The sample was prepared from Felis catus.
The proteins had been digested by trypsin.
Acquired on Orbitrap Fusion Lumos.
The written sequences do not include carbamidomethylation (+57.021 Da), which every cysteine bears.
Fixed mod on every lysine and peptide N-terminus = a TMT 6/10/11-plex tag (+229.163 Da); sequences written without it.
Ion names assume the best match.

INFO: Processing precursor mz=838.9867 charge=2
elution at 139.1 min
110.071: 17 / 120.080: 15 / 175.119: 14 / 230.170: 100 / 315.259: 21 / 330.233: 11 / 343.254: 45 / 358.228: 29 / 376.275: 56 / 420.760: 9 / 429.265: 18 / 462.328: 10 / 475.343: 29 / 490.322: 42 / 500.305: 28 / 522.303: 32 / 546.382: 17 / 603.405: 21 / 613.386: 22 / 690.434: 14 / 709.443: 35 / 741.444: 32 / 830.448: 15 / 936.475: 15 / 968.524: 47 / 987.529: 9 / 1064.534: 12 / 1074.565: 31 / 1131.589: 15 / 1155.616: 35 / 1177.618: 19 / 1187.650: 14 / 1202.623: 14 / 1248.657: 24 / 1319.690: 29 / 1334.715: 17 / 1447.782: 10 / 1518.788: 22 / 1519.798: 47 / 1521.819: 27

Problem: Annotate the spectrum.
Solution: y1 (376.28); y2 (475.34); y3 (546.38); y4 (709.44); y6 (987.53); y7 (1074.57); y8 (1187.65); y9 (1334.72); b1 (343.25); b2 (490.32); b3 (603.41); b4 (690.43); b6 (968.52); b7 (1131.59); b8 (1202.62); a1 (315.26); a2 (462.33); F immonium (120.08); intact tag (230.17)

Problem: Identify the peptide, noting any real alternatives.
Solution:
  LFLSYDYAVK [near certain]

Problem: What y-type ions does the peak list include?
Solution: y1, y2, y3, y4, y6, y7, y8 and y9.

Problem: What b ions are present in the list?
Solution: b1, b2, b3, b4, b6, b7 and b8.

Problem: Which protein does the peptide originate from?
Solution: Prenylcysteine oxidase 1 (PCYOX1, A0ABI7X930), residues 470 to 479.